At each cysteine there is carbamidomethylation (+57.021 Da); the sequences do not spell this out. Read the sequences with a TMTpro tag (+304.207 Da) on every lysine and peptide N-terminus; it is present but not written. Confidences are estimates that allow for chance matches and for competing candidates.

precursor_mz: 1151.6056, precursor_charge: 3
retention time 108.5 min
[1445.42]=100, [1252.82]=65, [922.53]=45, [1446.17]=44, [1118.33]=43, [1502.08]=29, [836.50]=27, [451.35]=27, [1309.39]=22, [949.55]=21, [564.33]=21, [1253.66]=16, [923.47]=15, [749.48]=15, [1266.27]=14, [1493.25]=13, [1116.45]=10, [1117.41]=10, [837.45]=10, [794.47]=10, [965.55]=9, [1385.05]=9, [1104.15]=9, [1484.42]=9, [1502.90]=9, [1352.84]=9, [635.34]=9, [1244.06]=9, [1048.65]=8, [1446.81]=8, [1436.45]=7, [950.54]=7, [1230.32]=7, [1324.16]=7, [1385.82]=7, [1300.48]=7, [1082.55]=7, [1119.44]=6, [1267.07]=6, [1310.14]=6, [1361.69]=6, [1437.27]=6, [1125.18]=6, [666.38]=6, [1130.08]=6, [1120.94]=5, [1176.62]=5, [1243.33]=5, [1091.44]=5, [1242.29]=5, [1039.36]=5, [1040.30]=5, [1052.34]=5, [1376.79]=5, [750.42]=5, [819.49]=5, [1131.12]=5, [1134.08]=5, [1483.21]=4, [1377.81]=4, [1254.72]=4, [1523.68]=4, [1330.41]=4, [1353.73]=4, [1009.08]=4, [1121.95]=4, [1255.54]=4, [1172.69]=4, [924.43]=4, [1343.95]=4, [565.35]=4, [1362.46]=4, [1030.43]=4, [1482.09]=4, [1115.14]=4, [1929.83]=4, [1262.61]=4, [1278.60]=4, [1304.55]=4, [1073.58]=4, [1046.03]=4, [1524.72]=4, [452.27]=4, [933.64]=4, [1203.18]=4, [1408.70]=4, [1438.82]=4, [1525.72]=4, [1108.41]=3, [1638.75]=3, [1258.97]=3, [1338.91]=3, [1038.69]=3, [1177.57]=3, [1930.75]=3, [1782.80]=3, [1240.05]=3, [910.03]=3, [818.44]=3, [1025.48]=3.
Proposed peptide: TFLQQPSGNMDDSGFFSIQVISNALK
Assignment confidence: 99%
Other possibilities: none close
Modifications: only the fixed ones; Formula: C142[13C]14H244N34[15N]4O47S; Calculated mass: 3451.7943 Da; Precursor mass error: +0.2 ppm; Cleavages seen: 17 of 25; Source protein: Ataxin-3 (ATXN3, P54252); Residues: 60-85; Order taken from the database: T1-L3, P6-M10, S13-G14, I18-Q19
Fragment matches: 451.35 is y1; 452.27 is y1 isotope; 564.33 is y2; 565.35 is y2 isotope; 635.34 is y3; 666.38 is b3; 749.48 is y4; 750.42 is y4 isotope; 794.47 is b4; 819.49 is y5-NH3; 836.50 is y5; 837.45 is y5 isotope; 922.53 is b5; 923.47 is b5 isotope; 949.55 is y6; 950.54 is y6 isotope; 965.55 is y15++ or b15++; 1048.65 is y7; 1082.55 is b17++; 1130.08 is b18-H2O++; 1203.18 is b19++; 1244.06 is b20-H2O++ or b20-NH3++; 1252.82 is b20++; 1266.27 is y21++; 1309.39 is b21++; 1330.41 is y22++; 1352.84 is b22++; 1376.79 is y10; 1377.81 is y10 isotope; 1408.70 is b10; 1445.42 is b24++; 1502.08 is b25++; 1523.68 is b11; 1524.72 is b11 isotope; 1638.75 is b12; 1782.80 is b14; 1929.83 is b15; 1930.75 is b15 isotope

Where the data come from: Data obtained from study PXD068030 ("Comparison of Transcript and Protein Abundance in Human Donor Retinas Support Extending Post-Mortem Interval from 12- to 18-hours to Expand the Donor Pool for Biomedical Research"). This sample is of Homo sapiens origin. Recorded for this sample: material: retina (macular punch inferior to fovea); mixed in multiplex: post-mortem interval 12 h and 18 h, 7 donors; fraction: high pH fraction 34% acetonitrile. The proteins were cleaved with trypsin. Note that the data were acquired on Orbitrap Eclipse with CID fragmentation. MS2 resolution: low (0.5 m/z tolerance).